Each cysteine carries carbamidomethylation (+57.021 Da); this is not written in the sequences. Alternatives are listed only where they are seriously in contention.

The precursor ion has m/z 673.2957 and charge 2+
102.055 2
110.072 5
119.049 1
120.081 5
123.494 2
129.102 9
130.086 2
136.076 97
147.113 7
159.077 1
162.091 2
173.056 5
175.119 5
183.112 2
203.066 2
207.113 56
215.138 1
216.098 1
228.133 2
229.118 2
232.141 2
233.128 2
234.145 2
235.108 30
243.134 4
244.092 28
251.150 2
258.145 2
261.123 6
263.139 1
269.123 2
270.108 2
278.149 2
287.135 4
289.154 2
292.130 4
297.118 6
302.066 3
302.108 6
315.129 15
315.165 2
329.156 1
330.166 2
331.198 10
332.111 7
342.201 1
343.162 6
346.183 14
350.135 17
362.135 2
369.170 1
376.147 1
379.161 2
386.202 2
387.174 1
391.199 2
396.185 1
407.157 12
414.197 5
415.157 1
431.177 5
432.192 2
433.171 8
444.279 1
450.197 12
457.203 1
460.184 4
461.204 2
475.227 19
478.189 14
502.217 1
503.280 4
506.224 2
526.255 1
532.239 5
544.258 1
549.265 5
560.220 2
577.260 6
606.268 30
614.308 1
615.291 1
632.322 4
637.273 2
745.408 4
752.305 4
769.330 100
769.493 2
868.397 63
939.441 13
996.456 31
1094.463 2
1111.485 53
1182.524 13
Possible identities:
#1 YADGAVYMENGR | secure, 99%
Formula: C57H84N16O20S
Monoisotopic mass: 1344.5769 Da
Precursor mass error: -0.0 ppm
Explained intensity: 79%
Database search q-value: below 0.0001
Precursor neutral mass: 1344.577 Da
Order not shown by the fragments: none
Peak labels: 175.119 = y1 | 232.141 = y2 | 346.183 = y3 | 475.227 = y4 | 606.268 = y5 | 769.330 = y6 | 868.397 = y7 | 939.441 = y8 | 996.456 = y9 | 1111.485 = y10 | 1182.524 = y11 | 235.108 = b2 | 350.135 = b3 | 407.157 = b4 | 478.189 = b5 | 577.260 = b6 | 329.156 = y3-NH3 | 752.305 = y6-NH3 | 1094.463 = y10-NH3 | 460.184 = b5-H2O | 207.113 = a2 | 379.161 = a4 | 450.197 = a5 | 549.265 = a6 | 173.056 = internal DG | 216.098 = internal EN-CO | 228.133 = internal GAV | 244.092 = internal EN | 263.139 = internal VY | 315.129 = internal ADGA | 343.162 = internal DGAV | 391.199 = internal GAVY | 102.055 = imm E | 136.076 = imm Y

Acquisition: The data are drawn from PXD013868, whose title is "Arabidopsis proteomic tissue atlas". The sample is from Arabidopsis thaliana. Sample conditions: strain: Columbia-0; genotype: wild type. Proteins were proteolysed with trypsin. Data were collected with HCD fragmentation on Q Exactive HF.